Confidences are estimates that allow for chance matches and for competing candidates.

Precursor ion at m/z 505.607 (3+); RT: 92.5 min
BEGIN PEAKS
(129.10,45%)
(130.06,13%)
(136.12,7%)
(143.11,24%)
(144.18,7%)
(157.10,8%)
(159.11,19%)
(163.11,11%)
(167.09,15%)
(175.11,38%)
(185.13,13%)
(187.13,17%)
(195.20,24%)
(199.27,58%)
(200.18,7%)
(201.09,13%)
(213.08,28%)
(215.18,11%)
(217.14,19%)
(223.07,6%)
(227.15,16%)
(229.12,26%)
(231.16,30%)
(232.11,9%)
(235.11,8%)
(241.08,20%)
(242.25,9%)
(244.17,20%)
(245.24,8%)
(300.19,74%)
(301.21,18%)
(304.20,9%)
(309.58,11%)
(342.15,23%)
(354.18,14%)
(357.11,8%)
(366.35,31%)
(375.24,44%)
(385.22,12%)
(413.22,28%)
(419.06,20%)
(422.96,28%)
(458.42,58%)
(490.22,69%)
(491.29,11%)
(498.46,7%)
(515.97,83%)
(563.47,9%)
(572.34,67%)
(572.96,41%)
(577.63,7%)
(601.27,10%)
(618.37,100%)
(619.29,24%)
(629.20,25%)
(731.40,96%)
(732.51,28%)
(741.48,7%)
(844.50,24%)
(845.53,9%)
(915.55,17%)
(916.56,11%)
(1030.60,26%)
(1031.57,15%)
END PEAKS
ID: EELLDALIKDAER
Conf.: 99%
Modifications: none
Elemental formula: C65H111N17O24
Intensity explained: 57%
Species: Mycolicibacterium smegmatis
Observed mass: 1513.799 Da
Order not fixed by the main ion series: none
Interpreted peaks:
157.10 → y1-H2O
175.11 → y1
231.16 → a2
241.08 → b2-H2O
304.20 → y2
354.18 → b3-H2O
366.35 → y6 2+
375.24 → y3
422.96 → y7 2+
458.42 → y8 2+
490.22 → y4
491.29 → y4 iso1
515.97 → y9 2+
563.47 → y10-H2O 2+
572.34 → y10 2+
601.27 → y5-NH3
618.37 → y5
619.29 → y5 iso1
629.20 → y11 2+
731.40 → y6
732.51 → y6 iso1
844.50 → y7
845.53 → y7 iso1
915.55 → y8
916.56 → y8 iso1
1030.60 → y9
1031.57 → y9 iso1

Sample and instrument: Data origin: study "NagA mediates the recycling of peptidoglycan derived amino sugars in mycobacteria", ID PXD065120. Sample from Mycolicibacterium smegmatis. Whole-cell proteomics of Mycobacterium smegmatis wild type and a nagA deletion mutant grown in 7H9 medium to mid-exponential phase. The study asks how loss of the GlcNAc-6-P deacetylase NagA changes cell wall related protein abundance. Sample conditions: material: whole cells; medium: Middlebrook 7H9; time: mid-exponential phase (OD600 0.8); genotype: wild type. The peptides come from proteins digested with trypsin. Source instrument: Orbitrap Fusion. MS2 resolution: low (0.5 m/z tolerance).